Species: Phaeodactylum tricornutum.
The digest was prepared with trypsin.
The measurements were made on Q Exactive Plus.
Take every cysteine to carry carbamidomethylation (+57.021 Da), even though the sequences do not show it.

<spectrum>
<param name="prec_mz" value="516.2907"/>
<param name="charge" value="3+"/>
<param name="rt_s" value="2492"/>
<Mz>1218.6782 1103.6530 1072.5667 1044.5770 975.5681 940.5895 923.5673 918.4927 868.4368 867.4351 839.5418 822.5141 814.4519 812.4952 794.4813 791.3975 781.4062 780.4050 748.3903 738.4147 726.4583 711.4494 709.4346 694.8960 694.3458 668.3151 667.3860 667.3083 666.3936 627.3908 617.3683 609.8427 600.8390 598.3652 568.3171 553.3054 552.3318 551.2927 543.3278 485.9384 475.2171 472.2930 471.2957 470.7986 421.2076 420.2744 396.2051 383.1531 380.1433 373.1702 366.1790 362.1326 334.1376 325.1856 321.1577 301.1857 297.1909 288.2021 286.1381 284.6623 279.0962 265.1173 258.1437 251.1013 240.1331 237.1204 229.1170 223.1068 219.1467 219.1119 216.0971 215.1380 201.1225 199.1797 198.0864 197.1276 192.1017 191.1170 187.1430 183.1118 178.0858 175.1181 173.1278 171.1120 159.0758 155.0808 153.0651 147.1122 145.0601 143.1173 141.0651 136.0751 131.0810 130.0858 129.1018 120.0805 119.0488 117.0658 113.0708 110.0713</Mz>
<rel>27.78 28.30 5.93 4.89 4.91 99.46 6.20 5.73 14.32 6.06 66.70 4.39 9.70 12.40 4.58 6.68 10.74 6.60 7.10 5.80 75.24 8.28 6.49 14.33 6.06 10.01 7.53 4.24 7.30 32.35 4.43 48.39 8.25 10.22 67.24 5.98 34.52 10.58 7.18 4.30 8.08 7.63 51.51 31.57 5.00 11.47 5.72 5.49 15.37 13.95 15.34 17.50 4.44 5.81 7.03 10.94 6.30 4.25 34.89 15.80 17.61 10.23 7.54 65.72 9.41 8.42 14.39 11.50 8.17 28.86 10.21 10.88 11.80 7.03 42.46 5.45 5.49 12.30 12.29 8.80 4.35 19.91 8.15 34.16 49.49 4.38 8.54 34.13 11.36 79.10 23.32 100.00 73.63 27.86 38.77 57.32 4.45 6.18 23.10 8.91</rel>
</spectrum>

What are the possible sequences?
ASGLDYTIVRPGGLK (secure)

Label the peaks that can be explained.
mz,ion
117.0658,SG-CO internal
129.1018,y1-H2O
130.0858,y1-NH3
131.0810,a2
136.0751,Y immonium
141.0651,b2-H2O
143.1173,GL-CO internal
145.0601,SG internal
147.1122,y1
155.0808,PG internal
159.0758,b2
171.1120,GL internal
187.1430,TI-CO internal
197.1276,TI-H2O internal
198.0864,b3-H2O
201.1225,LD-CO internal
215.1380,TI internal
216.0971,b3
229.1170,LD internal
237.1204,YT-CO internal
240.1331,SGL-H2O internal
251.1013,DY-CO internal
258.1437,SGL internal
265.1173,YT internal
279.0962,DY internal
286.1381,GLD internal
325.1856,PGGL internal
362.1326,DYT-H2O internal
373.1702,SGLD internal
380.1433,DYT internal
420.2744,y8++
470.7986,y9++
471.2957,y5
543.3278,y10-H2O++
552.3318,y10++
600.8390,y11-H2O++
609.8427,y11++
627.3908,y6
694.8960,y13++
709.4346,y7-NH3
726.4583,y7
738.4147,y14++
822.5141,y8-NH3
839.5418,y8
923.5673,y9-NH3
940.5895,y9
1103.6530,y10
1218.6782,y11